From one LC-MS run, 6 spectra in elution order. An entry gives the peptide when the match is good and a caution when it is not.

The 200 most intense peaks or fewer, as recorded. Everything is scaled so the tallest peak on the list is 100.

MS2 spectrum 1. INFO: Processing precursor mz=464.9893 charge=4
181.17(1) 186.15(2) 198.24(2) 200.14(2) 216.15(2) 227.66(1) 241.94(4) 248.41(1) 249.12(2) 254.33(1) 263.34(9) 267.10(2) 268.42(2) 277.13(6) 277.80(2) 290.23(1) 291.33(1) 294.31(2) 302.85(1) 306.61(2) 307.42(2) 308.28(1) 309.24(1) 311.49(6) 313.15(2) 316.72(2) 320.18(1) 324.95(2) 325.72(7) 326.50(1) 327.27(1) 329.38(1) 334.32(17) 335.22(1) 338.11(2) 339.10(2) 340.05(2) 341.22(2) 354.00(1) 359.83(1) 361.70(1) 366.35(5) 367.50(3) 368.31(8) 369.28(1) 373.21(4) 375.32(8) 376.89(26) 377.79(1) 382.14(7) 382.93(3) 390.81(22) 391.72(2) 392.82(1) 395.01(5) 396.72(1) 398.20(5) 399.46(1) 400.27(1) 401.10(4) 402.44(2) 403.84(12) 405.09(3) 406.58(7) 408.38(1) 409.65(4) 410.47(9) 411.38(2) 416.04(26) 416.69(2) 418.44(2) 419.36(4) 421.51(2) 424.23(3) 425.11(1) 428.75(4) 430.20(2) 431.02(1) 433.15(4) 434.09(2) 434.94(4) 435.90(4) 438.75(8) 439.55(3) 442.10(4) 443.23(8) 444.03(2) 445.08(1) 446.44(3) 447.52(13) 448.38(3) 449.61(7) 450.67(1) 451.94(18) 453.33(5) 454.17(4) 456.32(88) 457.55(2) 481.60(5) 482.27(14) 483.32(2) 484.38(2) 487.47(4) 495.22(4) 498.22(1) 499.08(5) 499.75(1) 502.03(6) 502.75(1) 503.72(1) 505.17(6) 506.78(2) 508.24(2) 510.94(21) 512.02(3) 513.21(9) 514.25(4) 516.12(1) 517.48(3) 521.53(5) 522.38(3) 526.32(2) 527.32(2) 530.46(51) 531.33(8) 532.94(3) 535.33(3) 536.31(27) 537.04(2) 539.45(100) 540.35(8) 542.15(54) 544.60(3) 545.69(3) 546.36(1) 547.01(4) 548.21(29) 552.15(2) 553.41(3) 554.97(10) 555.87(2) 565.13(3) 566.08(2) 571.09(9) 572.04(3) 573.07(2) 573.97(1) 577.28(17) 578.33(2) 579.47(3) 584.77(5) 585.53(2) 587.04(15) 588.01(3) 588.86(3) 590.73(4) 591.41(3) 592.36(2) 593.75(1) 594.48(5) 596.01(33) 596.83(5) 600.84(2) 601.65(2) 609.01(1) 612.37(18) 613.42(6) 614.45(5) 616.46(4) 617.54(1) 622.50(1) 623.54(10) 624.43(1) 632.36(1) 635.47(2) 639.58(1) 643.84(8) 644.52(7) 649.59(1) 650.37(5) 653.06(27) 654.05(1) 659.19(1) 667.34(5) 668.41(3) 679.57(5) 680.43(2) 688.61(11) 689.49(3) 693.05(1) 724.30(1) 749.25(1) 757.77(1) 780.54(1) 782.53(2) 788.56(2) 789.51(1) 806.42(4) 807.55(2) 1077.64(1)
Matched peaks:
216.15: b2+
334.32: b6++
390.81: b7++
398.20: y3+
403.84: y7++
416.04: b12+++
482.27: b4+
483.32: b4+ 13C
510.94: y9++
513.21: y4+
514.25: y4+ 13C
530.46: y10-H2O++
536.31: b5-NH3+
539.45: y10++
542.15: y15-H2O+++
548.21: y15+++
553.41: b5+
554.97: b11++
571.09: b16+++
587.04: y11-H2O++
596.01: y11++
612.37: y5+
613.42: y5+ 13C
623.54: b12++
653.06: y12++
667.34: b6+
688.61: y13++
806.42: y7+
807.55: y7+ 13C
First choice: SKEHANIGTIGHVDH[Carbamidomethyl]GK
Probability correct: 0.65
Neutral mass: 1855.928 Da

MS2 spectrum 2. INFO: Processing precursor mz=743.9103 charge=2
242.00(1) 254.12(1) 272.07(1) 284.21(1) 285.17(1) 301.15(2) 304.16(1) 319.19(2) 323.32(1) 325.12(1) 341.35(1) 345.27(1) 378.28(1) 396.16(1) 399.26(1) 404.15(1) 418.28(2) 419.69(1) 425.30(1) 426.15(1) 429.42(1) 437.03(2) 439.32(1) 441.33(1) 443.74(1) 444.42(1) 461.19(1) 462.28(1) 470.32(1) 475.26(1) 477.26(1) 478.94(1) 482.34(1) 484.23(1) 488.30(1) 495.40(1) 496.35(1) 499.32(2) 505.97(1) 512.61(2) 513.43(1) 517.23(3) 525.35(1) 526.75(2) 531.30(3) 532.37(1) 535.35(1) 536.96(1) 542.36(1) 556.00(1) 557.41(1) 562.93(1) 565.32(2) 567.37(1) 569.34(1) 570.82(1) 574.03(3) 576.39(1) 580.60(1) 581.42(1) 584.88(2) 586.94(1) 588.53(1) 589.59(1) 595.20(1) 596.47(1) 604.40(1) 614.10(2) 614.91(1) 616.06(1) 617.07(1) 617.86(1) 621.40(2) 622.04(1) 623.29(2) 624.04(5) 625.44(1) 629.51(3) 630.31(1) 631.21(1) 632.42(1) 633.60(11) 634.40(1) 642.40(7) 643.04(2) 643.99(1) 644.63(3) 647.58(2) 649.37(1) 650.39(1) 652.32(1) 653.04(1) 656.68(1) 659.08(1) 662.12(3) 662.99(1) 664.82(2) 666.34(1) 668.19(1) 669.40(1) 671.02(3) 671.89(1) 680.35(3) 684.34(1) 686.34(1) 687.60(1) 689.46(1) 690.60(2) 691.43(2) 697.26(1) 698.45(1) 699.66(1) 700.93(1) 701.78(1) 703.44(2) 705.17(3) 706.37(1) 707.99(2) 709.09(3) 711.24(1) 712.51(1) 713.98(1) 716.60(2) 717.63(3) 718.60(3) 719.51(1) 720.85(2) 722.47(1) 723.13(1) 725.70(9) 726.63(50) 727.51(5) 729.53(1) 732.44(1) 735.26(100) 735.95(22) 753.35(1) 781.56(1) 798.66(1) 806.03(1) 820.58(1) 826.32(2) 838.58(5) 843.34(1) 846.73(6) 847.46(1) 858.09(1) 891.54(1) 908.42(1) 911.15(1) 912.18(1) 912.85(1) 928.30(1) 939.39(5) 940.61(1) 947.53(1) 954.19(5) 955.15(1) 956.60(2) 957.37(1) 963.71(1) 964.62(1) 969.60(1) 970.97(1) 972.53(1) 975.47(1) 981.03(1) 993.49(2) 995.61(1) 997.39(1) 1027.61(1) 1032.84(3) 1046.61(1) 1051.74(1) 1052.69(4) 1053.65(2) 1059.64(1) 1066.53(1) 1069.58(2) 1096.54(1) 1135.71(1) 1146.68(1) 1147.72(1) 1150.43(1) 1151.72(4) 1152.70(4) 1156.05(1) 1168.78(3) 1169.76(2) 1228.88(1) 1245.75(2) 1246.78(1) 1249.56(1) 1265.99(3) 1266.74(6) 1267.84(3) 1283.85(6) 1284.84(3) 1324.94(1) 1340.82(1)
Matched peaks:
418.28: y4+
531.30: y5+
532.37: y5+ 13C
574.03: y10++
621.40: a5+
633.60: b11-H2O++
644.63: y6+
735.26: precursor-H2O++
838.58: y8+
1032.84: y9+
1052.69: b9-NH3+
1053.65: b9-NH3+ 13C
1151.72: b10-NH3+
1168.78: b10+
1169.76: b10+ 13C
1266.74: b11-NH3+
1267.84: b11-NH3+ 13C
1283.85: b11+
1284.84: b11+ 13C
First choice: QLVNH[Carbamidomethyl]GHILVDGK
Probability correct: 0.65
Neutral mass: 1485.806 Da

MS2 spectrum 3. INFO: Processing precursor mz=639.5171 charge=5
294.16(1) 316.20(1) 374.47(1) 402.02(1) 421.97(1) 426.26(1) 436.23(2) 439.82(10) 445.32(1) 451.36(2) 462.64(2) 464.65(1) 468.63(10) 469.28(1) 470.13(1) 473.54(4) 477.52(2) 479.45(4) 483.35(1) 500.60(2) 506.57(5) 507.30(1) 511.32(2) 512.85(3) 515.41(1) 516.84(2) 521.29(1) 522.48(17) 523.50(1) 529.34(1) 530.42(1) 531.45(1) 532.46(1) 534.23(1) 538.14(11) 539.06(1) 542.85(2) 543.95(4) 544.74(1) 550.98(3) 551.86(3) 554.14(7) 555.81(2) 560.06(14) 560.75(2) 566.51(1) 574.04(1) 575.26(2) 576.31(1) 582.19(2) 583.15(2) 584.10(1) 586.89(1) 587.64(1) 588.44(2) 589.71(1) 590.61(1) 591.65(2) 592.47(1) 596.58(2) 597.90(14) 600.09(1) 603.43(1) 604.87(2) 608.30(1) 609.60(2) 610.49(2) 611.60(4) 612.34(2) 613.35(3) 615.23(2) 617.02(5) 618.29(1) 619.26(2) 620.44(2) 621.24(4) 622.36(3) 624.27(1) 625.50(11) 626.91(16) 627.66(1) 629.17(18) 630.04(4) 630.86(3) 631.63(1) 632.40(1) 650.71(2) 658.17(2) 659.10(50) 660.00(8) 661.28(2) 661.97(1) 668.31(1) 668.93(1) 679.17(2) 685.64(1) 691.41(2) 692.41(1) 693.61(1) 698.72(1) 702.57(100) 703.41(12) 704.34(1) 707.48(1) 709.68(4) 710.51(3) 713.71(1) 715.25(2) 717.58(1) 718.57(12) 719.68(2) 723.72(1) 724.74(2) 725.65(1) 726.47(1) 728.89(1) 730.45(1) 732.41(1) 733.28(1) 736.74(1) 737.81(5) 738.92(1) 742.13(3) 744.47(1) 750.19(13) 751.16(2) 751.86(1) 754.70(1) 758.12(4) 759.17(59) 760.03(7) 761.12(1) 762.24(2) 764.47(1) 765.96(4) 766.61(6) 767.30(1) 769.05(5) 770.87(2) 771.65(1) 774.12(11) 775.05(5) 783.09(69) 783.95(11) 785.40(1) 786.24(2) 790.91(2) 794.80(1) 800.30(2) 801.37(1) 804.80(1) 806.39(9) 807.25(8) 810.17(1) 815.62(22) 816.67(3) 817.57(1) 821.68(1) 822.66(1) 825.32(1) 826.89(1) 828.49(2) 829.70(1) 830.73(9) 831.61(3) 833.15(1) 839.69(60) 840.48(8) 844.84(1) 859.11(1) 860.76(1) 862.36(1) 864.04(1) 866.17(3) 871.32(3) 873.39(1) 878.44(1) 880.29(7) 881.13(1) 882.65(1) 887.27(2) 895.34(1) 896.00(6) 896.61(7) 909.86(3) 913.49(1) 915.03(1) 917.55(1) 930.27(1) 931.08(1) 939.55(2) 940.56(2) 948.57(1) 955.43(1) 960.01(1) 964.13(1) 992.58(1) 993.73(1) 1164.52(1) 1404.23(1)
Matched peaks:
522.48: b14+++
538.14: b6+
539.06: b6+ 13C
560.06: b15+++
597.90: b16+++
625.50: b12++
626.91: b17+++
659.10: b18+++ or y12++
702.57: y13++
718.57: b13++
750.19: y14-H2O++ or y14-NH3++
759.17: y14++
774.12: b14-H2O++
783.09: b14++
815.62: y15++
830.73: b15-H2O++ or b15-NH3++
839.69: b15++
896.00: b16++
First choice: NN[Deamidated]GGGHLNHSLFWELLSPNSEEKGTVVEK
Probability correct: 0.80
Competing matches: N[Deamidated]NGGGHLNHSLFWELLSPNSEEKGTVVEK (confidence 0.15); NNGGGHLN[Deamidated]HSLFWELLSPNSEEKGTVVEK (confidence 0.05)
Protein match: Superoxide dismutase [Mn/Fe] 1 (sodA, P0A0J1) | Neutral mass: 3192.549 Da

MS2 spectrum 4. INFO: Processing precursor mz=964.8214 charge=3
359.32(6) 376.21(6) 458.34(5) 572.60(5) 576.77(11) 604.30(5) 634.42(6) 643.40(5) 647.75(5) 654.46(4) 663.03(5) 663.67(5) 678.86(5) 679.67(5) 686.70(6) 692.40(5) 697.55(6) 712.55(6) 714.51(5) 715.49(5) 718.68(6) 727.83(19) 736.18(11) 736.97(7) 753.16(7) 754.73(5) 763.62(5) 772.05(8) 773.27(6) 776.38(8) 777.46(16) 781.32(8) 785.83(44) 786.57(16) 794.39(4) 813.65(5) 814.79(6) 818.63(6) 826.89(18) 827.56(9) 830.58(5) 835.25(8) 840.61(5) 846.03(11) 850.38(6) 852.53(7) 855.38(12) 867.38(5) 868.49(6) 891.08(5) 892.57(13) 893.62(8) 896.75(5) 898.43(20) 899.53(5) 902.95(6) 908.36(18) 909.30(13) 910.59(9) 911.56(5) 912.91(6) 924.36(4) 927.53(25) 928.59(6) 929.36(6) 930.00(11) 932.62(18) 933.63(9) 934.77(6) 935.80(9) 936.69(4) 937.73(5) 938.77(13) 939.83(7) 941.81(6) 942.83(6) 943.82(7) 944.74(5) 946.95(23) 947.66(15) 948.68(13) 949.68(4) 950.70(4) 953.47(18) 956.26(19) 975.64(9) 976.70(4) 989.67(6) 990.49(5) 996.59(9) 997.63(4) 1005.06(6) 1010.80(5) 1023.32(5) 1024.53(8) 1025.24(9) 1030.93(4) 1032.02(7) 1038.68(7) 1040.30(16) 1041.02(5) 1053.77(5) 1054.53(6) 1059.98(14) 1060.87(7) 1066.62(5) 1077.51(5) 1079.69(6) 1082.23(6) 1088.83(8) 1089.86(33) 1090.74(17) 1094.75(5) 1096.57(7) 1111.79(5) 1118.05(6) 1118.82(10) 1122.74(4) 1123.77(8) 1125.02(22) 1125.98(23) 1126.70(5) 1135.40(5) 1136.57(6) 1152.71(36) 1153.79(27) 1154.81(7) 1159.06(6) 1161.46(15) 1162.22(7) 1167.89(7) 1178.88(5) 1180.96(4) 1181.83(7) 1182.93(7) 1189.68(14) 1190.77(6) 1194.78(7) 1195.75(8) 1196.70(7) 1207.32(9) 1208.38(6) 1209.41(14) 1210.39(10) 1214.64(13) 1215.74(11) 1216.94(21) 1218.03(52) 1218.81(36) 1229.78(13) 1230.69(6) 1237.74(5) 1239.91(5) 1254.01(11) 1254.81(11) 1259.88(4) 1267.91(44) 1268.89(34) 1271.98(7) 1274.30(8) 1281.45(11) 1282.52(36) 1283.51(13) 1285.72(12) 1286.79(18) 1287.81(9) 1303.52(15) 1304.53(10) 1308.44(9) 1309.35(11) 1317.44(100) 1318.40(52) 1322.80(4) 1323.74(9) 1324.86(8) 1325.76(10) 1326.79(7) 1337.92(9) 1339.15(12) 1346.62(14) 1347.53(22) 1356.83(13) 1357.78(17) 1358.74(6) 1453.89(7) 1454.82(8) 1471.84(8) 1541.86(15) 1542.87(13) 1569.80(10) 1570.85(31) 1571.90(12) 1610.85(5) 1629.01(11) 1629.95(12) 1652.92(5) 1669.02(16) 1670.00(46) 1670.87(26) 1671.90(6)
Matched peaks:
359.32: y3+
458.34: y4+
643.40: y6+
714.51: y7+
727.83: y14++
826.89: y16++
855.38: y24+++
898.43: y25+++
975.64: y18++
996.59: y10+
997.63: y10+ 13C
1040.30: y19++
1089.86: y20++ or b20++
1125.02: y21++
1125.98: b21++
1152.71: y11+
1153.79: y11+ 13C
1218.03: b23++ or y23++
1267.91: y12+ or b24++
1282.52: y24++
1317.44: b25++
1346.62: y25++
1453.89: y14+
First choice: SLEEGQAVEFEVVEGDRGPQAANVVKL plus a sodium ion in place of a proton (+21.982 Da), site not determined
Probability correct: 0.90
Protein match: Cold shock protein CspA (cspA, Q7A2R8) | Neutral mass: 2891.442 Da

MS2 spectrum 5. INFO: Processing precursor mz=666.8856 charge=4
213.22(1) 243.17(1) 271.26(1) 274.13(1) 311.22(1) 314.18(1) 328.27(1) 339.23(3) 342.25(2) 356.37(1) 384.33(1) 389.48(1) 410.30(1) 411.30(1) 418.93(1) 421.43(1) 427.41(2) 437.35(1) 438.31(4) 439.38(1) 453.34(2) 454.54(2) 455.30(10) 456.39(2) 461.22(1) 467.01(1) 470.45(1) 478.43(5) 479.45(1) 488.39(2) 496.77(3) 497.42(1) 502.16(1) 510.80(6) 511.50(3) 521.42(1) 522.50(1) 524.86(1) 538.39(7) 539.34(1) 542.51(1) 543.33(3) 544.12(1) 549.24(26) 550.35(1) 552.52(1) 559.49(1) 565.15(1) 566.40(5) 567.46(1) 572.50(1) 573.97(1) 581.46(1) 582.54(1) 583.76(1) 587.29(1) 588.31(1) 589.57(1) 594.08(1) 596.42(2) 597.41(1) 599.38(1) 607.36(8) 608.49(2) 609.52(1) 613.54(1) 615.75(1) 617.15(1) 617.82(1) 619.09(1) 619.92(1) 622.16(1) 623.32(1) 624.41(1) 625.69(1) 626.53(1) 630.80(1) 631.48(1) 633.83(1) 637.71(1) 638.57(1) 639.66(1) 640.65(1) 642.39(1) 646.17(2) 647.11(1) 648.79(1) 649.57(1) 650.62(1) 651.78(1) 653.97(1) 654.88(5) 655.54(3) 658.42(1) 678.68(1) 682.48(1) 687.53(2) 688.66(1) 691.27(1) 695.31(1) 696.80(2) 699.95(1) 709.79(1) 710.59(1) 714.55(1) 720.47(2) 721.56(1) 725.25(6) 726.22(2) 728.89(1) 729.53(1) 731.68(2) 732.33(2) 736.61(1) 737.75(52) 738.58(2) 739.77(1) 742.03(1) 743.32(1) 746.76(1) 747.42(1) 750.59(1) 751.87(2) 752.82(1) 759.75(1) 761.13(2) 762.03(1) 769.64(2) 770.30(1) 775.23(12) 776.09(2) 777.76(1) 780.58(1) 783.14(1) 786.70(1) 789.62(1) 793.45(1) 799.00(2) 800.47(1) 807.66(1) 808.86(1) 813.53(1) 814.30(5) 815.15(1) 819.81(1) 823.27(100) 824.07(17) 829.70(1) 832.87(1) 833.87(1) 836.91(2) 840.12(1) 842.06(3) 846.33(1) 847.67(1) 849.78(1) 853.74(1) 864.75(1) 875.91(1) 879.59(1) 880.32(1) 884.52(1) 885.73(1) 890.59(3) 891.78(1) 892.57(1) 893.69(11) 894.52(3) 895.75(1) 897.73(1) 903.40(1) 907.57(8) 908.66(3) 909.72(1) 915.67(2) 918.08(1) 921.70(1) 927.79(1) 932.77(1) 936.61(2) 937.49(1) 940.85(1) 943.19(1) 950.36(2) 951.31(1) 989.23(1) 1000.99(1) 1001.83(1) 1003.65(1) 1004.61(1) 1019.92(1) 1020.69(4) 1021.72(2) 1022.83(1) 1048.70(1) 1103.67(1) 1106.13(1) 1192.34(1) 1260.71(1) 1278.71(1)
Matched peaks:
438.31: b5-NH3+
439.38: b5-NH3+ 13C
455.30: b5+
456.39: b5+ 13C
549.24: y15+++
725.25: y13++
737.75: b15++ or y20+++
823.27: y15++
890.59: b9-NH3+
891.78: b9-NH3+ 13C
907.57: b9+
908.66: b9+ 13C
1020.69: b10+
1021.72: b10+ 13C
First choice: VGNALPLQNIPVGTVVH[Carbamidomethyl]NIELKPGK
Probability correct: 0.45
Competing matches: VGNALPLQNIPVGTVVHNIE[Carbamidomethyl]LKPGK (confidence 0.15); VGNALPLQNIPVGTVVHNIELK[Carbamidomethyl]PGK (confidence 0.15)
Neutral mass: 2663.513 Da

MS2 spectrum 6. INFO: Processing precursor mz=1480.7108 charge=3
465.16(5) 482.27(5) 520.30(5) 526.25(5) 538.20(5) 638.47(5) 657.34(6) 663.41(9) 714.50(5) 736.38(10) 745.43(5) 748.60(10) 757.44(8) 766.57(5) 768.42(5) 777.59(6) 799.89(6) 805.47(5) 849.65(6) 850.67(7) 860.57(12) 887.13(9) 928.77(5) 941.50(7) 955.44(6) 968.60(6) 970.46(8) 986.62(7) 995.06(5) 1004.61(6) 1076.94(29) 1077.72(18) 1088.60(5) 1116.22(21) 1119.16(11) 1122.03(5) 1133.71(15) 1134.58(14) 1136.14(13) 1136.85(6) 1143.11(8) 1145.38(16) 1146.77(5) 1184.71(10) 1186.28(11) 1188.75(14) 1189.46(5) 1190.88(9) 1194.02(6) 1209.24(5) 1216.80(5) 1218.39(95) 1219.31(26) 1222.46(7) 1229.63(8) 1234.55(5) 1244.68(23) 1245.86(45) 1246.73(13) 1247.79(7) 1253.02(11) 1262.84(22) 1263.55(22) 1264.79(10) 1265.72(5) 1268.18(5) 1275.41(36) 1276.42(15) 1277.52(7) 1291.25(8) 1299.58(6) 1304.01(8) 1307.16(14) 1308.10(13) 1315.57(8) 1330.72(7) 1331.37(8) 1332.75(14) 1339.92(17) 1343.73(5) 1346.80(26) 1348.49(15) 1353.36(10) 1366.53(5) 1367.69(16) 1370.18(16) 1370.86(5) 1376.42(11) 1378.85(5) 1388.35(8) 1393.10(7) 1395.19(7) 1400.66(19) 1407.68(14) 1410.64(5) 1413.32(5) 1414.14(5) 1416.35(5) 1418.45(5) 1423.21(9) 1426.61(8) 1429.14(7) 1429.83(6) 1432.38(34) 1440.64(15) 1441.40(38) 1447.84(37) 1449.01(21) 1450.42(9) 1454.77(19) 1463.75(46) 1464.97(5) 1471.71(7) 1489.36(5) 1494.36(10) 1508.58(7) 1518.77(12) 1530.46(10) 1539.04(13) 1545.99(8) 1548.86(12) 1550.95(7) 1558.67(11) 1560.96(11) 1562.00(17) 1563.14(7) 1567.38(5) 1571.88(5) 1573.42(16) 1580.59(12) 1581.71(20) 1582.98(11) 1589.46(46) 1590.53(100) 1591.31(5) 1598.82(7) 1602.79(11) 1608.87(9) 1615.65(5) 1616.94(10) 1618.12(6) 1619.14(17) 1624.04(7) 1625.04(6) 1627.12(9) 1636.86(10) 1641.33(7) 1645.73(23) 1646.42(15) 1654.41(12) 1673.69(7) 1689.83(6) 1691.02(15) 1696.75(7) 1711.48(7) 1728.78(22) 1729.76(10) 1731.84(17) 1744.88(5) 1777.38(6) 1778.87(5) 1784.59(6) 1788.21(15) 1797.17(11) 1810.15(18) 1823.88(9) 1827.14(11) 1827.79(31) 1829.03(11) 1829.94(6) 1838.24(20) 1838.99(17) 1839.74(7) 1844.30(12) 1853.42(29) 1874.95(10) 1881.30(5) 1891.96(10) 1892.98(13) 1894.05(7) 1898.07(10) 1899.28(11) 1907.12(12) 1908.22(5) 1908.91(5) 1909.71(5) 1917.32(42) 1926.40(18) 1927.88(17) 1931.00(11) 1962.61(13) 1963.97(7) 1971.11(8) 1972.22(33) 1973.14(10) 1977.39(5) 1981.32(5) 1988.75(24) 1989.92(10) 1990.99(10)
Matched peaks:
736.38: y6+
766.57: b6+
805.47: b7-H2O+
849.65: y7+
968.60: b8-H2O+
986.62: b8+
1076.94: y19++
1133.71: b9+
1145.38: b19++
1188.75: y10+
1218.39: y22++
1244.68: b10-H2O+
1245.86: y11+
1246.73: y11+ 13C
1262.84: b10+
1275.41: y23++
1339.92: y24++
1346.80: y12+
1376.42: b23++
1429.83: y13-H2O+
1440.64: b24++
1447.84: y13+
1449.01: y13+ 13C
1560.96: y14+
1589.46: b27-H2O++ or y28++
1627.12: b28++
1654.41: y29++
1744.88: b14-H2O+
1827.14: y16+
1838.24: y32++
1874.95: b15-NH3+
1891.96: b15+
1892.98: b15+ 13C
1917.32: b33++
1971.11: y34++
1972.22: b34-H2O++
First choice: ELKEEHGYFEPQQFENPAN[Deamidated]PEVHELTTGPELLQQFEGK
Probability correct: 0.60
Competing matches: ELKEEHGYFEPQQFEN[Deamidated]PANPEVHELTTGPELLQQFEGK (confidence 0.05)
Neutral mass: 4439.111 Da

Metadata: The origin of the sample is Staphylococcus aureus subsp. aureus str. Newman. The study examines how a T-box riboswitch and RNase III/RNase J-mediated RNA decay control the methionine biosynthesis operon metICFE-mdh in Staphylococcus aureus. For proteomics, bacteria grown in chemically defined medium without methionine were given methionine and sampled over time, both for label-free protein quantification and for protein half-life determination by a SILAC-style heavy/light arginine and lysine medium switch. Recorded for this sample: strain: Newman; material: cells; medium: chemically defined medium without methionine; treatment: methionine addition after methionine deprivation; dose: 10 mM methionine; time: 60 min after methionine addition; method: Orbitrap Elite, label-free. Proteins were proteolysed with trypsin. The data were collected using CID fragmentation. MS2 resolution: low (0.5 m/z tolerance).